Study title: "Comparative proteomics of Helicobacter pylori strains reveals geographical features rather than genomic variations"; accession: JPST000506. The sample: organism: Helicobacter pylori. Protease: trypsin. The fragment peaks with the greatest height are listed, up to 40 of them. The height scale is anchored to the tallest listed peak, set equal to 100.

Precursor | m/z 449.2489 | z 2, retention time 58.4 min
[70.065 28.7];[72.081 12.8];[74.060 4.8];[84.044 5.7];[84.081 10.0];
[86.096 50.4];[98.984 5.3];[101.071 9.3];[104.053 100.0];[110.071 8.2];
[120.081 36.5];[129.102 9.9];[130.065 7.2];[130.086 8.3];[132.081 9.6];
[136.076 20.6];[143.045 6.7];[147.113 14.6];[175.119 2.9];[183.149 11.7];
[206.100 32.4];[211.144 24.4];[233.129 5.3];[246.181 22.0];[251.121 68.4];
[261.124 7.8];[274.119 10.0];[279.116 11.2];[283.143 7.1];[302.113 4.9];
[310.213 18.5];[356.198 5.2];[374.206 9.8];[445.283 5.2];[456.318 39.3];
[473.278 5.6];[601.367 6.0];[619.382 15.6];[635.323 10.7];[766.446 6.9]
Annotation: imm(P) at 70.065; imm(V) at 72.081; imm(K-NH3) at 84.081; imm(L/I) at 86.096; imm(M) at 104.053; imm(F) at 120.081; y1-H2O at 129.102; y1-NH3 at 130.086; imm(Y) at 136.076; y1 at 147.113; int(PL-CO) at 183.149; int(PL) at 211.144; int(YP-CO) at 233.129; y2 at 246.181; a2 at 251.121; int(YP) at 261.124; b2 at 279.116; int(PLV) at 310.213; int(YPL) at 374.206; y4 at 456.318; int(YPLV) at 473.278; y5 at 619.382; y6 at 766.446
Best candidate: MFYPLVK
Posterior probability: 0.99
Modifications: none
Chemical formula: C45H68N8O9S
Theoretical neutral mass: 896.4830 Da
Share of listed intensity explained: 79%
Source protein: Bifunctional DNA-directed RNA polymerase subunit beta-beta' (rpoBC, O25806)
Protein positions: 225-231
Taxon: Helicobacter pylori
Observed mass: 896.483 Da